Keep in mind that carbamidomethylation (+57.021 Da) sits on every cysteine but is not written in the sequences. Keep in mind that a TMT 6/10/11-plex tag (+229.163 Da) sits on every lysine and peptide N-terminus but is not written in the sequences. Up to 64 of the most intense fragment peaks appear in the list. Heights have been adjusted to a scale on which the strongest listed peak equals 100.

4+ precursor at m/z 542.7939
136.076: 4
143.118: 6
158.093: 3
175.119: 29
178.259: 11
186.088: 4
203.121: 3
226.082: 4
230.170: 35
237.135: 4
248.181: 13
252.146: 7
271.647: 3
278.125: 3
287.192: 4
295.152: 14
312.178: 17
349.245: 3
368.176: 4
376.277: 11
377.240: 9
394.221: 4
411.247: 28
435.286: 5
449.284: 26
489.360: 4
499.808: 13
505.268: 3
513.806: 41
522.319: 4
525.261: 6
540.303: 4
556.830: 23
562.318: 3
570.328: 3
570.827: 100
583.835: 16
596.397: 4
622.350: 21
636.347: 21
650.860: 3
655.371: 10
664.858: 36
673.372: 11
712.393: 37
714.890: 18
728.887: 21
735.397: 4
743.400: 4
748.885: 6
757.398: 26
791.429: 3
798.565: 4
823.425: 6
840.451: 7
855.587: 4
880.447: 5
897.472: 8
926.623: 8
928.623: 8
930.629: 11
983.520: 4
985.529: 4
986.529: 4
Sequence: FYKENMGQGIMVHR 99%
Calculated monoisotopic mass: 2167.1436 Da
Error: +1.3 ppm
Share of listed intensity explained: 68%
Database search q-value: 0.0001
Precursor neutral mass: 2167.146 Da
Residues whose order the peaks leave open: none
Assigned peaks: imm. Y = 136.08, y1-NH3 = 158.09, y1 = 175.12, internal-GQ = 186.09, cleaved tag = 230.17, internal-VH = 237.14, y4++ = 271.65, y2-NH3 = 295.15, y2 = 312.18, a1 = 349.25, internal-MVH = 368.18, b1 = 377.24, y3-NH3 = 394.22, y3 = 411.25, b3++ = 449.28, b4++ = 513.81, y4-NH3 = 525.26, b2 = 540.30, b5-NH3++ = 562.32, b5++ = 570.83, b6++ = 636.35, y5 = 655.37, b7++ = 664.86, y6 = 712.39, b8++ = 728.89, b9-NH3++ = 748.89, b9++ = 757.40, y7-NH3 = 823.43, y7 = 840.45, y8-NH3 = 880.45, y8 = 897.47

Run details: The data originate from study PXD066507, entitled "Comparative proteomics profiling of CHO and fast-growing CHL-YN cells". Organism(s): Cricetulus griseus. Sample conditions: tmt channels: CHO-K1-IgG cells, CHL-YN-IgG cells, lung tissue (triplicates); fraction: 24. Enzyme: trypsin. Instrument: Orbitrap Fusion Lumos (fragmentation by HCD).